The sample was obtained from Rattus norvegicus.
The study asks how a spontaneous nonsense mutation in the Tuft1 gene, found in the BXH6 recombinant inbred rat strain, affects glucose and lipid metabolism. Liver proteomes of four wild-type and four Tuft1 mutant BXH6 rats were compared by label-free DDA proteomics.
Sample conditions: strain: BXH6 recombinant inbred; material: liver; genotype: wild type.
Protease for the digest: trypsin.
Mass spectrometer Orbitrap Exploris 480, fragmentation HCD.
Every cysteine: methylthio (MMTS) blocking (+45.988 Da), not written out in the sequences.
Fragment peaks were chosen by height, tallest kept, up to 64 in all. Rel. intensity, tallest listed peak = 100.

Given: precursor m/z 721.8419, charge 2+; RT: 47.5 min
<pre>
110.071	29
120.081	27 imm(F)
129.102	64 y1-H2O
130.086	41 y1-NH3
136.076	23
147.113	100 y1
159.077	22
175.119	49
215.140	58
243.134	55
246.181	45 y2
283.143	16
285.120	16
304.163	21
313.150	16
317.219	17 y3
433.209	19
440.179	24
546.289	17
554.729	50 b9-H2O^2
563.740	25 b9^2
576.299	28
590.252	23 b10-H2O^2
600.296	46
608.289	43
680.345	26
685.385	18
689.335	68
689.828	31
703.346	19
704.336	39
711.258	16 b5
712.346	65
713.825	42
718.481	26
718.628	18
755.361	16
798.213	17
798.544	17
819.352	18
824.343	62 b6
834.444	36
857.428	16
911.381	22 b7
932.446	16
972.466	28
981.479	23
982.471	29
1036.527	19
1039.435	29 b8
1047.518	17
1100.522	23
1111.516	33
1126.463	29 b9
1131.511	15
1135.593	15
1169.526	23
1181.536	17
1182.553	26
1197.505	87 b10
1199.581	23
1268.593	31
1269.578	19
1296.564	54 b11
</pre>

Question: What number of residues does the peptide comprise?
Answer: Number of residues: 12.

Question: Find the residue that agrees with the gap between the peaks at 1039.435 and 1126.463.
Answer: For a gap of 87.028, the match is serine (S), with residue mass 87.032.

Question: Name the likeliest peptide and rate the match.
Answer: RFEECISQSAVK 0.99

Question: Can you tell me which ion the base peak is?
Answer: Identity of m/z 147.113: y1 - the last residue (K), charge 1+.

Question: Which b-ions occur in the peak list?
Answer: b5, b6, b7, b8, b9, b10 and b11.

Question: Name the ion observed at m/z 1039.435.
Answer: Ion: b8. m/z: 1039.435. Corresponds to the first 8 residues (RFEECISQ), charge 1+.

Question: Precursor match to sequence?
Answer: Calculation gives m/z 721.8420, hence an error of -0.1 ppm.